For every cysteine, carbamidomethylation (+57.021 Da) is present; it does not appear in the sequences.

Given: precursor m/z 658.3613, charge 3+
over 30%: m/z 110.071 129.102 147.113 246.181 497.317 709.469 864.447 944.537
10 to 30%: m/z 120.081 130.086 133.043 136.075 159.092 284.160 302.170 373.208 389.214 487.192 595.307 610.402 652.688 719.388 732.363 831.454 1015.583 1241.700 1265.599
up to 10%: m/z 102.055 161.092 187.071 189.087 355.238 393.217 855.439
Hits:
1. RLQVIVCSATLHSFDVK - fairly high, 90%
Calculated mass: 1972.0564 Da; Intensity explained: 71%; Bond coverage: 7 of 16; Observed mass: 1972.062 Da
Annotated peaks: 110.071: immonium H, 120.081: immonium F, 129.102: y1-H2O+, 130.086: y1-NH3+, 133.043: immonium C(cam), 147.113: y1+, 246.181: y2+, 355.238: b6++, 487.192: HSFD internal, 497.317: b4+, 595.307: y5+, 610.402: b5+, 652.688: p-NH3+++, 709.469: b6+, 732.363: y6+, 855.439: b15-H2O++, 864.447: b15++, 1241.700: b11+
Apparently also in the isolation window: TSIAIDTIINQK [z=2] - 189.087: b2+, 302.170: b3+, 373.208: b4+, 389.214: y3+, 831.454: y7+, 944.537: y8+

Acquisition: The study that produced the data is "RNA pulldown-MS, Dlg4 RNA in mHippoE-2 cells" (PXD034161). The sample was sourced from Mus musculus. The study seeks RNA-binding proteins that prefer m6A-modified RNA, using a biotinylated RNA bait from a known m6A site in the Dlg4 (PSD-95) mRNA 3'-UTR. Lysates of a mouse hippocampal cell line were pulled down with m6A-RNA, unmodified A-RNA or no RNA, and the eluates were compared by proteomics. Conditions of this sample: strain: mHippoE-2; material: hippocampal cell line lysate; extract: RNA pulldown, streptavidin-agarose, biotin elution. Digestion: trypsin. Instrument for these spectra: Q Exactive HF.